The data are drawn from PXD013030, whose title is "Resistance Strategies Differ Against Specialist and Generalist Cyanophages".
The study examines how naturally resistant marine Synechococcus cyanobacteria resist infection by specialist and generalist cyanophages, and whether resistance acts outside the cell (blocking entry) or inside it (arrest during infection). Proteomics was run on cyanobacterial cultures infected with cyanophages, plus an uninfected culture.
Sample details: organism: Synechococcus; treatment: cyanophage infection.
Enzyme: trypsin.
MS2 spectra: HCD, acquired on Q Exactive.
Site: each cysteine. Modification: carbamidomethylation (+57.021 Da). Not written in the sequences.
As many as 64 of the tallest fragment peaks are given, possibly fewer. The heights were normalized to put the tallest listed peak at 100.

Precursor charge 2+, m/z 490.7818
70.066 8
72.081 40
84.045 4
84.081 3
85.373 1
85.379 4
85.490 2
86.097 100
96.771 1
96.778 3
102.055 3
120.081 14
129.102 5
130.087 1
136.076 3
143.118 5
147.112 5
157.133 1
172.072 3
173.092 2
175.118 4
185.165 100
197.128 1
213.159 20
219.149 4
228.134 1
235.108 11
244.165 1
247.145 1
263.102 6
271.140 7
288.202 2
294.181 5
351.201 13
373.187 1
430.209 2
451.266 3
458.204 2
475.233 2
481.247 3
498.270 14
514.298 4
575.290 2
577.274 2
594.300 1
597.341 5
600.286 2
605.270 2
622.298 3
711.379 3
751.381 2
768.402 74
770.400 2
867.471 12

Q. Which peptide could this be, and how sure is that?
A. LVGNVFGFK
Confidence: very strong

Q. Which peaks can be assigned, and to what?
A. 147.112 y1 | 294.181 y2 | 351.201 y3 | 498.270 y4 | 597.341 y5 | 711.379 y6 | 768.402 y7 | 867.471 y8 | 213.159 b2 | 129.102 y1-H2O | 130.087 y1-NH3 | 481.247 y4-NH3 | 751.381 y7-NH3 | 185.165 a2 | 172.072 int GN | 219.149 int VF-CO | 247.145 int VF | 271.140 int VGN | 72.081 immonium V | 84.081 immonium K-NH3 | 86.097 immonium L/I | 120.081 immonium F